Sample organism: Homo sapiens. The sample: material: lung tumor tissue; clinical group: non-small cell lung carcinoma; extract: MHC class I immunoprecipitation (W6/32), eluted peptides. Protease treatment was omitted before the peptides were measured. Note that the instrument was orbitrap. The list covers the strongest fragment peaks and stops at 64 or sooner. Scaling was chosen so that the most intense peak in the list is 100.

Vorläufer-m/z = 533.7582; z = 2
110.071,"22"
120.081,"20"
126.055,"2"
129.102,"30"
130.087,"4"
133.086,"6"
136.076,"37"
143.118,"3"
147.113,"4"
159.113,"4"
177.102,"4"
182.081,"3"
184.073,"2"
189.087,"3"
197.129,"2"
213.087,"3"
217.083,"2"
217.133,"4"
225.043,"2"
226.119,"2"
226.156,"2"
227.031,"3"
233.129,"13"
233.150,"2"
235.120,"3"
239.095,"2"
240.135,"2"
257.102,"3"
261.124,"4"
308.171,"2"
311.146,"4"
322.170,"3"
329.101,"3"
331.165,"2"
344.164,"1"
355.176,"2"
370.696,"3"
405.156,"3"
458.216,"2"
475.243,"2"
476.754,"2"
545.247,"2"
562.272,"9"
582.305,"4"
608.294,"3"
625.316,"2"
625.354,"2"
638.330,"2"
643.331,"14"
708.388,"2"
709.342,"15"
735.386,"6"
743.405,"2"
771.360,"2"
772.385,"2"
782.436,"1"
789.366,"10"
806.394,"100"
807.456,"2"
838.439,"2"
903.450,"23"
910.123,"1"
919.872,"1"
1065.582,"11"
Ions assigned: Imm-H 110.07, Imm-F 120.08, Imm-Y 136.08, y1 182.08, a2 233.13, b2 261.12, y5 2+ 355.18, y3-NH3 458.22, y3 475.24, y4-NH3 545.25, y4 562.27, y5 709.34, y6-NH3 789.37, y6 806.39, y7 903.45
Likeliest peptide: YPPFSHRY (high)
Calculated mass: 1065.5032 Da; Precursor mass error: -1.3 ppm; Intensity explained: 60%; Bonds covered: 6 of 7; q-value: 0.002; From protein: Store-operated calcium entry-associated regulatory factor (SARAF, Q96BY9); Protein positions: 207-214; Stretches of unproven order: H6-R7